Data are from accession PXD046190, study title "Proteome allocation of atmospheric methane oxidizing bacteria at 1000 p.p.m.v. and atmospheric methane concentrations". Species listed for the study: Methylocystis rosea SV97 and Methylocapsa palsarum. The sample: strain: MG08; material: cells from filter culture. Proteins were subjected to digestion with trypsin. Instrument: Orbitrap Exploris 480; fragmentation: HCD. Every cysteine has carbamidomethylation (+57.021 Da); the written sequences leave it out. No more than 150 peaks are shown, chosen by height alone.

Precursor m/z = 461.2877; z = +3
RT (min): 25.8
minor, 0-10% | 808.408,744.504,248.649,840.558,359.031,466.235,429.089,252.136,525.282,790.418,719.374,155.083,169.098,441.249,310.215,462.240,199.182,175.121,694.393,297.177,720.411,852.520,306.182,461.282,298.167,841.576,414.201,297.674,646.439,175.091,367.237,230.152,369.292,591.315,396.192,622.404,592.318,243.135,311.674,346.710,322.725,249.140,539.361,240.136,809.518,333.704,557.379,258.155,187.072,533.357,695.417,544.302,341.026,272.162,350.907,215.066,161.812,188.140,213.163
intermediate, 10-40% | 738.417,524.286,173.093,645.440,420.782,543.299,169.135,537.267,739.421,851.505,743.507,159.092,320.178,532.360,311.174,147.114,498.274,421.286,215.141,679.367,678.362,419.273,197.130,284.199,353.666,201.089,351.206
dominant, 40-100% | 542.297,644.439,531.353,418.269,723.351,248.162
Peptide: KPASGTPVLLGITK - 99%
Elemental formula: C63H112N16O18 | Monoisotopic mass: 1380.8341 Da | Mass error: +5.2 ppm | Bonds covered: 8 of 13 | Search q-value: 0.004 | From protein: DNA-directed RNA polymerase subunit beta' (rpoC, A0A1I3WW11) | Neutral mass: 1380.841 Da | Stretches of unproven order: K1-G5, G11-I12
Explained peaks: y1 (147.114), internal PA (169.098), internal PV-CO (169.135), internal PV (197.130), internal VL (213.163), internal IT (215.141), y2-H2O (230.152), y2 (248.162), internal GIT (272.162), internal LLG (284.199), internal PVL (310.215), b7-H2O²⁺ (311.174), b7-H2O²⁺+i (311.674), b7²⁺ (320.178), y6²⁺ (322.725), internal PASGT (414.201), y4 (418.269), y4+i (419.273), y8²⁺ (420.782), y8²⁺+i (421.286), b5 (441.249), b6-H2O (524.286), y5 (531.353), y5+i (532.360), b6 (542.297), b6+i (543.299), b6+2i (544.302), y6 (644.439), y6+i (645.440), y6+2i (646.439), b8-H2O (720.411), b8 (738.417), b8+i (739.421), y7 (743.507), y7+i (744.504), y8 (840.558), b9 (851.505)